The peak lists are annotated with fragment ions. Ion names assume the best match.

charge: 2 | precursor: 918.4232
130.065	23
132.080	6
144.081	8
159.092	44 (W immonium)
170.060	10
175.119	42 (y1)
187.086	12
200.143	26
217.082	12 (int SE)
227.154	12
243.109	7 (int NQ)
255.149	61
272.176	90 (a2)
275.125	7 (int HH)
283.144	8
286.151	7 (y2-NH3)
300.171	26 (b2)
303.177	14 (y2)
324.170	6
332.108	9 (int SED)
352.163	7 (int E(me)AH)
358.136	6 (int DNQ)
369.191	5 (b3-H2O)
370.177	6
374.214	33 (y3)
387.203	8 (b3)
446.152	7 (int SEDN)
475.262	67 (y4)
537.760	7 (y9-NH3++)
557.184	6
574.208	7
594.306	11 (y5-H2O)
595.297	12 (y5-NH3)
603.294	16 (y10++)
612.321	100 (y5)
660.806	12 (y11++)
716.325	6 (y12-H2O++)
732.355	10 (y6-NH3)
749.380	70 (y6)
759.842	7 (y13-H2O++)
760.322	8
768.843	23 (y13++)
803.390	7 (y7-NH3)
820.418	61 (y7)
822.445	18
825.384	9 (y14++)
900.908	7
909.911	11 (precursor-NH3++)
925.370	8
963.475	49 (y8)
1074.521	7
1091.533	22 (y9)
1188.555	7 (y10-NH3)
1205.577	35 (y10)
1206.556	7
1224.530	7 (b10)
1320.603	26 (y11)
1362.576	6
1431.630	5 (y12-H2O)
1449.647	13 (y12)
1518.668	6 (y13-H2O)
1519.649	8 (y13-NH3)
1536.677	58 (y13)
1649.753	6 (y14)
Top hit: WLSEDNQE(me)AHHTAQR 90%
Modifications: methylation on E8; Monoisotopic mass: 1834.8347 Da; Precursor error: -1.5 ppm; Intensity explained: 80%; Bond coverage: 14 of 14; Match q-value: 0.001; Neutral mass: 1834.832 Da

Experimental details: Peptides were produced with trypsin as the protease. Note that the instrument was Q Exactive.